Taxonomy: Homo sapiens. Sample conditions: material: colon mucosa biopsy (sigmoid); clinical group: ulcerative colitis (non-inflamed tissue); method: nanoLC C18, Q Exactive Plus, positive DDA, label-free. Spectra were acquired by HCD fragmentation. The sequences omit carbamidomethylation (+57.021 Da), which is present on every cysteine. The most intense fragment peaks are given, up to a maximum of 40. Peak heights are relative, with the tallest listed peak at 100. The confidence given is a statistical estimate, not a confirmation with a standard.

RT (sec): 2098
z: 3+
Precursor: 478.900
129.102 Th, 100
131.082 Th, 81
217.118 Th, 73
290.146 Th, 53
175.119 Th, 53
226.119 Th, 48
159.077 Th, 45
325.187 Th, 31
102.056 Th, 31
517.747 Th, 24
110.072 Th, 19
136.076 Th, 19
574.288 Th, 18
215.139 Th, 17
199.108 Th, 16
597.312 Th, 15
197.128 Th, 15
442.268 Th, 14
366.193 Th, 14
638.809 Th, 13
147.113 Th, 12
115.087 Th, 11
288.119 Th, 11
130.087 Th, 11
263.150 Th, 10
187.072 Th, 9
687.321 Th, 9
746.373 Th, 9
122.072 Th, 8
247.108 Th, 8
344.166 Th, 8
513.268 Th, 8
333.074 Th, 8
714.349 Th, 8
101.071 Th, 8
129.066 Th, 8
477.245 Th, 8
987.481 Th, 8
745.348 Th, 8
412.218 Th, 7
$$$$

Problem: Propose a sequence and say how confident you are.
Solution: SAELSSEGIRDDR (near certain, 99%)

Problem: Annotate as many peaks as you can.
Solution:
- 175.12: y1
- 290.15: y2
- 366.19: y6(2+)
- 517.75: y9(2+)
- 574.29: y10(2+)
- 638.81: y11(2+)
- 159.08: b2
- 288.12: b3
- 714.35: y6-NH3
- 131.08: a2
- 102.06: imm E